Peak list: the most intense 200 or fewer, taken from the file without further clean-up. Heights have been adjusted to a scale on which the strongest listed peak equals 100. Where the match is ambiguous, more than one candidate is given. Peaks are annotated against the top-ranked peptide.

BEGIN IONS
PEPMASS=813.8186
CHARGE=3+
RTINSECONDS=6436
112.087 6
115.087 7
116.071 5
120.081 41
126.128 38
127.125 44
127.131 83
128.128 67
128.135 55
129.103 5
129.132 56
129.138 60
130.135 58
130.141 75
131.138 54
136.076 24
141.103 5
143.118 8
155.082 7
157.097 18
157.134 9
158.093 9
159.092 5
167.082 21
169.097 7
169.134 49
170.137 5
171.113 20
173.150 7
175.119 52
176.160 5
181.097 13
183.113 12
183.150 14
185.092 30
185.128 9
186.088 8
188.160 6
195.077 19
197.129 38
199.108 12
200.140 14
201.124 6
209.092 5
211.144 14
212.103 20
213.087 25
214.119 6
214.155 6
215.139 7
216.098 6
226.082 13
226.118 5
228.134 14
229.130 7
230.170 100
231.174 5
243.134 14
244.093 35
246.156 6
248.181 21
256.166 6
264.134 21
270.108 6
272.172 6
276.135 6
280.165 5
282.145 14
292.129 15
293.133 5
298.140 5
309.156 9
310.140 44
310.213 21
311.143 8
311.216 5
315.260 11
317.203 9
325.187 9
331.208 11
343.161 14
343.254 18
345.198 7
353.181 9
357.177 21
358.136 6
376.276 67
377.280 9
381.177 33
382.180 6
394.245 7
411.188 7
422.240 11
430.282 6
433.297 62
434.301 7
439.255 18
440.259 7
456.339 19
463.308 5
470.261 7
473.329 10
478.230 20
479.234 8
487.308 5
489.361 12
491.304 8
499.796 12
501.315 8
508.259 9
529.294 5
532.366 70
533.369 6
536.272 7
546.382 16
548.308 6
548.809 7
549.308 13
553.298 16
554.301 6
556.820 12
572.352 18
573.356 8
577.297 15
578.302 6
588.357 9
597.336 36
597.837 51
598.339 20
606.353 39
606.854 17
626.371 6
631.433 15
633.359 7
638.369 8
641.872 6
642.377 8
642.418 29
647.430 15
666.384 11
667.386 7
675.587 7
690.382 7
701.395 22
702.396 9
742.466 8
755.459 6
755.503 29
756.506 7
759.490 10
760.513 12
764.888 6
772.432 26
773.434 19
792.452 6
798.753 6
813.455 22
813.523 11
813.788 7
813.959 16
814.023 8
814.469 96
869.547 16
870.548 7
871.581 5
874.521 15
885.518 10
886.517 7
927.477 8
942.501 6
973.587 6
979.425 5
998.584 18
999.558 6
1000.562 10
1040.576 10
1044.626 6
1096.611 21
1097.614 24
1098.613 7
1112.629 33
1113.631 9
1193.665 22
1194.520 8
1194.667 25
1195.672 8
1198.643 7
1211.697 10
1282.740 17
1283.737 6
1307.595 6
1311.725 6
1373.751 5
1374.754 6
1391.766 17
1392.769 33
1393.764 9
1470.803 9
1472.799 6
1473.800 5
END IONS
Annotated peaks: y1 at 376.28 | y2 at 433.30 | y3 at 532.37 | y4 at 631.43 | y5 at 759.49 | y6 at 874.52 | y7 at 973.59 | y8 at 1044.63 | b1 at 343.25 | b2 at 456.34 | b3 at 642.42 | b4 at 755.50 | b5 at 869.55 | b6 at 998.58 | b7 at 1112.63 | b8 at 1211.70 | b9 at 1282.74 | y5-NH3 at 742.47 | b8-NH3 at 1194.67 | a1 at 315.26 | internal AIA at 256.17 | internal ENV at 343.16 | internal LNE at 357.18 | internal NEN at 358.14 | imm W at 159.09 | cleaved tag at 230.17 | reporter at 126.13 | reporter at 127.13 | reporter at 127.13 | reporter at 128.13 | reporter at 128.14 | reporter at 129.13 | reporter at 129.14 | reporter at 130.14 | reporter at 130.14 | reporter at 131.14 | cleaved tag 13C at 231.17 | y1 13C at 377.28 | y2 13C at 434.30 | y3 13C at 533.37 | b4 13C at 756.51 | b5 13C at 870.55 | b7 13C at 1113.63 | b8-NH3 13C at 1195.67 | b9 13C at 1283.74
Top hit: [TMT6plex]-ILWLNENVAIAVDQVVGK[TMT6plex] [near certain]
Molecular formula: C107[13C]8H189N25[15N]2O30; Calculated monoisotopic mass: 2438.4303 Da; Mass error: +1.5 ppm; Intensity explained: 39%; Bond coverage: 17 of 17; Protein's organism: Synechococcus elongatus; Observed mass: 2438.434 Da; Residues whose order the peaks leave open: none

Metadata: This one is from Synechococcus elongatus PCC 7942 = FACHB-805. Experimental condition: strain: PCC 7942. Cleavage enzyme: trypsin. The instrument was Q Exactive HF.